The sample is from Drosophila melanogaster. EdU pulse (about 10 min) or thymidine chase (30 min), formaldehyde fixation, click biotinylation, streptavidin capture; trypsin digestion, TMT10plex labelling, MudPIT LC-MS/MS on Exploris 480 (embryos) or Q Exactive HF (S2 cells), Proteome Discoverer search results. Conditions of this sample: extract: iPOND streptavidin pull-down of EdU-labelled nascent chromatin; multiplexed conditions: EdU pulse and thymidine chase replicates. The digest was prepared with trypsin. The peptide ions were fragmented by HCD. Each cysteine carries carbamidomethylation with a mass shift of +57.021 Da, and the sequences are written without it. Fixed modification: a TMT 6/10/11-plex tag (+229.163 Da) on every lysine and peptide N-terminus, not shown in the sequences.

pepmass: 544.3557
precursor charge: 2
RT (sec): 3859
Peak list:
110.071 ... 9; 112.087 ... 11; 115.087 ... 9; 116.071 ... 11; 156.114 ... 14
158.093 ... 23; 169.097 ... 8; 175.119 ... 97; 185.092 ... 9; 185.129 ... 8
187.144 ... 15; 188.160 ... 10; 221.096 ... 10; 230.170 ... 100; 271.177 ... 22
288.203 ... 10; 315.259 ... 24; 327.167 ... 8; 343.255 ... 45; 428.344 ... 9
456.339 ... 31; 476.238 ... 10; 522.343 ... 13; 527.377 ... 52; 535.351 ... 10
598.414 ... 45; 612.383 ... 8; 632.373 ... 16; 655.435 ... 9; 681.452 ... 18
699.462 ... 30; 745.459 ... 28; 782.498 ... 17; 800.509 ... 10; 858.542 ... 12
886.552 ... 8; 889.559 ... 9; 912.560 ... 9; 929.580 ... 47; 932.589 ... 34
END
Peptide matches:
  LLAATTLR | 99%
Theoretical neutral mass: 1086.6964 Da
Precursor error: +0.4 ppm
Share of listed intensity explained: 70%
Measured neutral mass: 1086.697 Da
Assignments:
230.170 cleaved tag
175.119 y1
527.377 b3
343.255 b1
598.414 b4
456.339 b2
699.462 b5
745.459 y7
315.259 a1
158.093 y1-NH3
271.177 y2-NH3
681.452 b5-H2O
782.498 b6-H2O
632.373 y6
112.087 imm R-NH3
800.509 b6
535.351 p-H2O++
288.203 y2
428.344 a2
185.129 int LA